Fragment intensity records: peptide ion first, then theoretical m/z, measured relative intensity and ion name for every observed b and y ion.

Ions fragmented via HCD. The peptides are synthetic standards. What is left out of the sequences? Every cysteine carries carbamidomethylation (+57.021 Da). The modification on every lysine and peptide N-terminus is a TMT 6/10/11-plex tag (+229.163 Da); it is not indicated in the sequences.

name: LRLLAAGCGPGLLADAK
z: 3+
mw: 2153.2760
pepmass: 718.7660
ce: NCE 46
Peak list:
250.181:60 (b2^2)
306.723:20 (b3^2)
343.254:100 (b1)
363.265:40 (b4^2)
376.276:370 (y1)
398.784:70 (b5^2)
434.303:50 (b6^2)
447.313:999 (y2)
462.813:90 (b7^2)
499.355:80 (b2)
542.829:230 (b8^2)
562.340:330 (y3)
571.339:430 (b9^2)
612.439:30 (b3)
619.866:80 (b10^2)
633.377:410 (y4)
648.376:280 (b11^2)
704.918:10 (b12^2)
725.523:40 (b4)
746.461:200 (y5)
796.561:50 (b5)
859.545:20 (y6)
867.598:50 (b6)
916.567:30 (y7)
924.619:100 (b7)
1013.619:10 (y8)
1084.650:30 (b8)
1141.671:180 (b9)
1295.745:50 (b11)
END

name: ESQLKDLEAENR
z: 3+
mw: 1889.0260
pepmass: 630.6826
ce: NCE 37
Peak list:
175.119:430 (y1)
289.162:759 (y2)
359.213:250 (b1)
446.245:100 (b2)
489.242:350 (y4)
522.826:160 (b5^2)
574.303:210 (b3)
580.340:999 (b6^2)
602.330:50 (y8^2)
618.284:80 (y5)
636.882:210 (b7^2)
658.872:60 (y9^2)
687.387:240 (b4)
701.403:519 (b8^2)
722.901:80 (y10^2)
731.368:529 (y6)
736.922:270 (b9^2)
766.418:180 (y11^2)
801.443:330 (b10^2)
846.395:140 (y7)
858.464:280 (b11^2)
1203.653:20 (y8)
END

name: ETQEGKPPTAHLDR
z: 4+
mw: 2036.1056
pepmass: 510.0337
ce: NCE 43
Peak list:
175.119:669 (y1)
270.648:250 (y4^2)
290.146:160 (y2)
306.167:50 (y5^2)
356.690:30 (y6^2)
359.213:390 (b1)
403.230:490 (y3)
405.217:140 (y7^2)
453.743:80 (y8^2)
460.260:400 (b2)
540.289:290 (y4)
566.324:999 (b6^2)
588.319:310 (b3)
611.326:270 (y5)
614.851:50 (b7^2)
632.372:10 (y9^2)
660.883:50 (y10^2)
712.374:200 (y6)
713.901:70 (b9^2)
717.362:90 (b4)
725.404:20 (y11^2)
774.383:100 (b5)
809.426:320 (y7)
906.479:140 (y8)
1131.641:20 (b6)
END

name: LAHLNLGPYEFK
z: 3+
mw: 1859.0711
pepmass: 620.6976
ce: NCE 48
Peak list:
276.179:450 (b3^2)
332.721:70 (b4^2)
343.254:350 (b1)
376.276:240 (y1)
389.742:200 (b5^2)
414.291:999 (b2)
446.284:10 (b6^2)
474.795:10 (b7^2)
523.344:460 (y2)
551.350:659 (b3)
652.387:130 (y3)
664.434:50 (b4)
778.477:60 (b5)
815.450:60 (y4)
912.503:20 (y5)
969.524:20 (y6)
END